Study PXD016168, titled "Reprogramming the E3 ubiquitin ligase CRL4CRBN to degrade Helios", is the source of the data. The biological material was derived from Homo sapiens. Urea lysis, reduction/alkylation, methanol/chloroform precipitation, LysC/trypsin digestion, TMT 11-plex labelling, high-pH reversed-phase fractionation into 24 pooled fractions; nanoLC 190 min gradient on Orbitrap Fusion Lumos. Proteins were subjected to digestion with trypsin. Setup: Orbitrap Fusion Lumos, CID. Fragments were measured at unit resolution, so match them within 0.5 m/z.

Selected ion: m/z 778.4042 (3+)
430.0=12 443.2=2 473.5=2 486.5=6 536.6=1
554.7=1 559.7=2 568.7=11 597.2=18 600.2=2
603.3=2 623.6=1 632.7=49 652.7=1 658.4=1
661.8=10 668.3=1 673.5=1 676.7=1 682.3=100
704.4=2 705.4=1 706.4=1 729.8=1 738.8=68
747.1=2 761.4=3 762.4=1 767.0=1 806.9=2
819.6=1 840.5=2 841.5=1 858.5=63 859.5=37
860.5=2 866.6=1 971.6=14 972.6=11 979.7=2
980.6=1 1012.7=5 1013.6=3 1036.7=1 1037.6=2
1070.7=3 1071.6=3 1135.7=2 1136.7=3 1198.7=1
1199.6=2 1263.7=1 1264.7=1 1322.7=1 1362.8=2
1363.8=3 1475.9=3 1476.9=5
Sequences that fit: {"[TMT6plex]-YLAELC[Carbamidomethyl]GVGAVLPGTC[Carbamidomethyl]GGGPR": "99%"}
Mods: a TMT 6/10/11-plex tag on the N-terminus, carbamidomethylation on C6 and carbamidomethylation on C16
Theoretical neutral mass: 2332.1871 Da
Mass error: +1.6 ppm
Matched intensity: 85%
Protein's organism: Homo sapiens
Stretches of unproven order: Y1-V8, T15-R21
Annotation:
430.0 y9^2
486.5 y10^2
568.7 b8^2
597.2 b9^2
632.7 b10^2
682.3 b11^2
704.4 y7
738.8 b12^2
761.4 y8
762.4 y8 iso1
840.5 y9-18
841.5 y9-18 iso1
858.5 y9
859.5 y9 iso1
971.6 y10
972.6 y10 iso1
1070.7 y11
1135.7 b8
1198.7 y13
1263.7 b10
1264.7 b10 iso1
1362.8 b11
1475.9 b12